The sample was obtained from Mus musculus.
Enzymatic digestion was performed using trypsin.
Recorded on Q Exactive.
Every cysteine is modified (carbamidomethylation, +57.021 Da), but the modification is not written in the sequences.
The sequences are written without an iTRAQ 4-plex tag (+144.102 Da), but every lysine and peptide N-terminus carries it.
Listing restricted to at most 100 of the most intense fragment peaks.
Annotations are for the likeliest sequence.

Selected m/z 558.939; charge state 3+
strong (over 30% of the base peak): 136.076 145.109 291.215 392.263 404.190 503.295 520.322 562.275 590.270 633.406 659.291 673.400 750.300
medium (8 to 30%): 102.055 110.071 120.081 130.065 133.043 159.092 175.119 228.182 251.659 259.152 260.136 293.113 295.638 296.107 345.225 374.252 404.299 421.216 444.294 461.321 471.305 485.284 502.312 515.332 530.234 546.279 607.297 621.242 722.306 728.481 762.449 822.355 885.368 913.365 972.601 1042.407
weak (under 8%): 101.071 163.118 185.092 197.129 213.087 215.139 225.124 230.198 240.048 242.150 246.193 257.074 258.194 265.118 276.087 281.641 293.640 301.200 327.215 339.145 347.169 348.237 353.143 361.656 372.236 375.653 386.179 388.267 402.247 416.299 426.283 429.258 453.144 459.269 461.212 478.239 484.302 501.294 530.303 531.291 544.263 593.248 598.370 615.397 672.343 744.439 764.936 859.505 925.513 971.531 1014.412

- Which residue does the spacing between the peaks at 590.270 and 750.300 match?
  Delta = 160.030; match: cysteine (C) with carbamidomethylation (residue mass 160.031).

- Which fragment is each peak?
  y(1) +K at 291.215, y(2) +T at 392.263, y(3) +Q at 520.322, y(4) +I at 633.406, y(5) +E at 762.449, y(6) +Y at 925.513, b(1) +D at 260.136, b(2) +S at 347.169, b(3) +G at 404.190, b(4) +W at 590.270, b(5) +C at 750.300, b(6) +Y at 913.365, b(7) +E at 1042.407, y(2)-H2O at 374.252, y(3)-H2O at 502.312, y(3)-NH3 at 503.295, y(3)-H2O++ at 251.659, y(4)-H2O at 615.397, y(5)-H2O at 744.439, b(3)-H2O at 386.179, a(4) at 562.275, a(5) at 722.306, a(6) at 885.368, a(7) at 1014.412, int(IQ) at 242.150, int(YE-CO) at 265.118, int(YE) at 293.113, int(CYE) at 453.144, imm(Q) at 101.071, imm(E) at 102.055, imm(C(cam)) at 133.043, imm(Y) at 136.076, imm(W) at 159.092, tag ion at 145.109

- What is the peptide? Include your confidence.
  DSGWCYEIQTK
Conf.: firm, 99%

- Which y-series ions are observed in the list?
  y1, y2, y3, y4, y5 and y6.

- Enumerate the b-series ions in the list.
  b1, b2, b3, b4, b5, b6 and b7.

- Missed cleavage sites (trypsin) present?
  It has none.

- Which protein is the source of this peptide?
  Carbonic anhydrase 4 (Ca4, Q64444), residues 19 to 29 (not unique: other genes encoding it, 1).